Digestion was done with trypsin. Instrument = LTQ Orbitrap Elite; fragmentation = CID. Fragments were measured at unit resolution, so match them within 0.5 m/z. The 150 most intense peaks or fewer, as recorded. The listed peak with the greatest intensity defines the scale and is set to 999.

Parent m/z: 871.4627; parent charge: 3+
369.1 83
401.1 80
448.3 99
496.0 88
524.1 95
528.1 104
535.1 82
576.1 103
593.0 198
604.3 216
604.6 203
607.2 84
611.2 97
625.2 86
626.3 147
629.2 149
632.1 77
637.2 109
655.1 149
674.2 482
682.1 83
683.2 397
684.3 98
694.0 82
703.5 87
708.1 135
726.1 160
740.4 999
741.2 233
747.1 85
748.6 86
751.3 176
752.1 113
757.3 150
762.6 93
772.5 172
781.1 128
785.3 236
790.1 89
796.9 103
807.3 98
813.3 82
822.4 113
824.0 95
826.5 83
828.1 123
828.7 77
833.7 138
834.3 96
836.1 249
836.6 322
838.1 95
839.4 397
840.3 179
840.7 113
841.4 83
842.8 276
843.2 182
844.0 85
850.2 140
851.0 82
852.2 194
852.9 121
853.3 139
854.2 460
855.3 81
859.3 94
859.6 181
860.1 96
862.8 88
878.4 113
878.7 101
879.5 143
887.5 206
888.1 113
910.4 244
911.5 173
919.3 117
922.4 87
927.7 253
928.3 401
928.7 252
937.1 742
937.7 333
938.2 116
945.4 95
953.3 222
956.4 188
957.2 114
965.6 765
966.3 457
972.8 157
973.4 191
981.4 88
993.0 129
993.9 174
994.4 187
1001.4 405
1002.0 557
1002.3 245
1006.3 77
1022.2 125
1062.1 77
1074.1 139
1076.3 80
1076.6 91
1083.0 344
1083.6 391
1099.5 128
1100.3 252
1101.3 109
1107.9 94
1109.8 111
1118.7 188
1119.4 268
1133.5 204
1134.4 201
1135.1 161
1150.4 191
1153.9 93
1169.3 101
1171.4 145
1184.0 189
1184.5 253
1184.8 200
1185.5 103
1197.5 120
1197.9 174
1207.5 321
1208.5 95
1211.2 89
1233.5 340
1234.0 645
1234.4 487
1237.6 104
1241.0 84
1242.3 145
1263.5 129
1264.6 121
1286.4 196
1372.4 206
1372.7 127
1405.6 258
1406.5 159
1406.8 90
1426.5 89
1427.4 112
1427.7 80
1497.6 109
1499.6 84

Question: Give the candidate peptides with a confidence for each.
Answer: {"MSGTAYGTVVLHTSPEAAVGGPLAVVK": 0.99}

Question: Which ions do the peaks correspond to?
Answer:
604.3 → y13++
611.2 → b6
626.3 → y6
683.2 → y7
684.3 → y7 isotope
740.4 → y8
741.2 → y8 isotope
839.4 → y9
840.3 → y9 isotope
850.2 → b9-H2O
887.5 → b18++
910.4 → y10
911.5 → y10 isotope
922.4 → y19++
937.1 → b19++
965.6 → b20++
981.4 → y11
993.9 → b21++
1002.0 → y21++
1083.6 → y22++
1118.7 → y23++
1169.3 → y24++
1184.0 → b25++
1197.5 → y25++
1207.5 → y13
1208.5 → y13 isotope
1234.0 → b26++
1241.0 → y26++
1405.6 → b14
1406.5 → b14 isotope

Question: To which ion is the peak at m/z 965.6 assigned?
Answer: The ion observed at m/z 965.6 is b20++. It represents the first 20 residues (MSGTAYGTVVLHTSPEAAVG), charge 2+.

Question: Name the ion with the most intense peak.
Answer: That's y8 at m/z 740.4, in other words the last 8 residues (GGPLAVVK), charge 1+.

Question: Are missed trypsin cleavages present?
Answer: Missed cleavages: none.